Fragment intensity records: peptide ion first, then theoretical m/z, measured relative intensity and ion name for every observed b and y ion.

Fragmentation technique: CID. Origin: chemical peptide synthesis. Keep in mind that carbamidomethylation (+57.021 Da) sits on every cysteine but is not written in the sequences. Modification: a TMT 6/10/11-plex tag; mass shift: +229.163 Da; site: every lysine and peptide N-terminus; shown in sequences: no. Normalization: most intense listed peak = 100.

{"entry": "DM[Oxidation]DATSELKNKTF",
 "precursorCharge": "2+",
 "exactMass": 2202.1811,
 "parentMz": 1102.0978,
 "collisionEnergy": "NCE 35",
 "peakList": [[345.197, 19, "b1"], [492.233, 1, "b2"], [604.892, 3, "y6(2+)"], [607.260, 28, "b3"], [624.392, 7, "y3"], [669.413, 4, "y7(2+)"], [678.297, 4, "b4"], [712.929, 9, "y8(2+)"], [733.384, 4, "b9(2+)"], [738.435, 19, "y4"], [763.453, 4, "y9(2+)"], [779.344, 9, "b5"], [790.406, 13, "b10(2+)"], [798.972, 100, "y10(2+)"], [856.485, 9, "y11(2+)"], [866.376, 6, "b6"], [930.003, 49, "y12(2+)"], [969.034, 37, "b11(2+)"], [995.419, 61, "b7"], [1019.558, 33, "b12(2+)"], [1208.777, 30, "y6"], [1337.819, 9, "y7"], [1424.851, 21, "y8"], [1465.761, 7, "b9"], [1525.899, 12, "y9"], [1579.804, 7, "b10"], [1596.936, 61, "y10"], [1711.963, 4, "y11"], [1858.998, 7, "y12"]]}

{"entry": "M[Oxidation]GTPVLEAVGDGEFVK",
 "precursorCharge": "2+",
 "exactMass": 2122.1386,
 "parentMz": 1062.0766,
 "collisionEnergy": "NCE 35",
 "peakList": [[376.276, 30, "y1"], [377.206, 9, "b1"], [475.344, 9, "y2"], [535.275, 13, "b3"], [622.413, 17, "y3"], [731.396, 17, "b5"], [751.455, 9, "y4"], [808.477, 100, "y5"], [844.480, 13, "b6"], [845.467, 4, "y14(2+)"], [923.504, 9, "y6"], [973.523, 22, "b7"], [980.525, 52, "y7"], [1044.560, 57, "b8"], [1079.593, 22, "y8"], [1143.628, 22, "b9"], [1150.631, 30, "y9"], [1200.650, 4, "b10"], [1279.673, 13, "y10"], [1315.677, 26, "b11"], [1392.757, 26, "y11"], [1588.878, 22, "y13"], [1746.948, 9, "y15"], [1747.877, 13, "b15"]]}

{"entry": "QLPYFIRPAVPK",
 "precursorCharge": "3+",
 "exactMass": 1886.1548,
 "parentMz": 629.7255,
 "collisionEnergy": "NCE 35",
 "peakList": [[188.642, 2, "y1(2+)"], [237.168, 3, "y2(2+)"], [286.702, 2, "y3(2+)"], [358.229, 41, "b1"], [370.747, 2, "y5(2+)"], [376.276, 13, "y1"], [448.798, 3, "y6(2+)"], [471.313, 41, "b2"], [473.328, 100, "y2"], [505.340, 5, "y7(2+)"], [568.366, 2, "b3"], [572.397, 11, "y3"], [574.345, 81, "b7(2+)"], [578.874, 4, "y8(2+)"], [643.434, 3, "y4"], [658.390, 6, "b9(2+)"], [660.406, 7, "y9(2+)"], [707.924, 8, "b10(2+)"], [708.932, 84, "y10(2+)"], [731.429, 25, "b4"], [740.487, 76, "y5"], [756.450, 7, "b11(2+)"], [765.474, 47, "y11(2+)"], [878.497, 26, "b5"], [896.588, 2, "y6"], [991.581, 11, "b6"], [1009.672, 4, "y7"], [1147.682, 2, "b7"], [1414.841, 3, "b10"], [1416.856, 3, "y10"]]}

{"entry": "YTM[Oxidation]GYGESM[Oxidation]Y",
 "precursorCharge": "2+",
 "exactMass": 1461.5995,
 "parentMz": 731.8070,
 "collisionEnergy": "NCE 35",
 "peakList": [[329.117, 9, "y2"], [393.234, 29, "b1"], [416.149, 20, "y3"], [545.191, 4, "y4"], [602.213, 24, "y5"], [641.317, 100, "b3"], [698.338, 9, "b4"], [765.276, 1, "y6"], [822.297, 6, "y7"], [861.401, 36, "b5"], [918.423, 10, "b6"], [969.333, 3, "y8"], [1047.465, 46, "b7"], [1070.380, 10, "y9"], [1134.497, 17, "b8"], [1281.533, 7, "b9"]]}

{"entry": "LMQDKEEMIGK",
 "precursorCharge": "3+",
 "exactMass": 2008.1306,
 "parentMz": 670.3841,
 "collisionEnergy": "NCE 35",
 "peakList": [[343.254, 12, "b1"], [376.276, 26, "y1"], [433.297, 28, "y2"], [468.257, 6, "y6(2+)"], [474.295, 18, "b2"], [537.823, 12, "b5(2+)"], [546.381, 22, "y3"], [602.344, 6, "b6(2+)"], [602.353, 44, "b3"], [646.886, 100, "y7(2+)"], [677.422, 10, "y4"], [704.400, 10, "y8(2+)"], [717.380, 58, "b4"], [732.386, 44, "b8(2+)"], [768.429, 20, "y9(2+)"], [788.928, 20, "b9(2+)"], [806.464, 12, "y5"], [817.438, 22, "b10(2+)"], [833.949, 28, "y10(2+)"], [935.507, 8, "y6"]]}